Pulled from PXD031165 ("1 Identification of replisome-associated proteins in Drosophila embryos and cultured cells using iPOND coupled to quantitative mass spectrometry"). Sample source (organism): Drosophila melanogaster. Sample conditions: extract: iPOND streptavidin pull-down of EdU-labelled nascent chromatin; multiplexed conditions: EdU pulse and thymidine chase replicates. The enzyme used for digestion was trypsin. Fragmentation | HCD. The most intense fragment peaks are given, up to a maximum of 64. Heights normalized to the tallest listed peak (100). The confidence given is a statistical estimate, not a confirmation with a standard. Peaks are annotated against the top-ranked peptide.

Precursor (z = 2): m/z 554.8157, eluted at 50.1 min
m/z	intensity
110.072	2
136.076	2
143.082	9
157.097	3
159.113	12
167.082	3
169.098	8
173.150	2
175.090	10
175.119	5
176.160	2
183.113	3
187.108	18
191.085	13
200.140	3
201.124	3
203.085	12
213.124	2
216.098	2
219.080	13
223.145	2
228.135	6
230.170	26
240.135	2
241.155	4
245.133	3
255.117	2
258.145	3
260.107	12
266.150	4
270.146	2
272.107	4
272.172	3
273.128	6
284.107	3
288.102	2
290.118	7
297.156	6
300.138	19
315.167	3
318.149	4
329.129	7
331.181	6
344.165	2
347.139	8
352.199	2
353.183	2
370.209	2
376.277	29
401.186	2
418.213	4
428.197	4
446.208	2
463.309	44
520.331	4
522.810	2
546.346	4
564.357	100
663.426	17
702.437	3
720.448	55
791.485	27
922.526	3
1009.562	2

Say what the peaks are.
157.10	int. GV
159.11	a2
169.10	b2-H2O
175.09	int. MA-CO
183.11	int. VT-H2O
187.11	b2
191.09	int. SM-CO
201.12	int. VT
203.09	int. MA
219.08	int. SM
228.14	int. AGV
230.17	tag ion
240.14	int. GVT-H2O
258.15	int. GVT
260.11	int. MAG
272.11	int. SMA-H2O
290.12	int. SMA
300.14	b3-H2O
318.15	b3
347.14	int. SMAG
376.28	y1
418.21	a5
428.20	b5-H2O
446.21	b5
463.31	y2
546.35	y3-H2O
564.36	y3
663.43	y4
702.44	y5-H2O
720.45	y5
791.49	y6
922.53	y7
1009.56	y8

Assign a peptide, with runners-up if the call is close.
1) VSMAGVTSK[TMT6plex], probability 0.99

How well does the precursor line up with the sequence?
That is an error of +0.7 ppm, since the calculated m/z is 554.8153.

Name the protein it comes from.
Aspartate aminotransferase (Got2-RA, H5V866), residues 410 to 418; number of other genes with the same peptide: 1.

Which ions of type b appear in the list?
b2, b3 and b5.

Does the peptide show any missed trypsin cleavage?
No missed cleavages.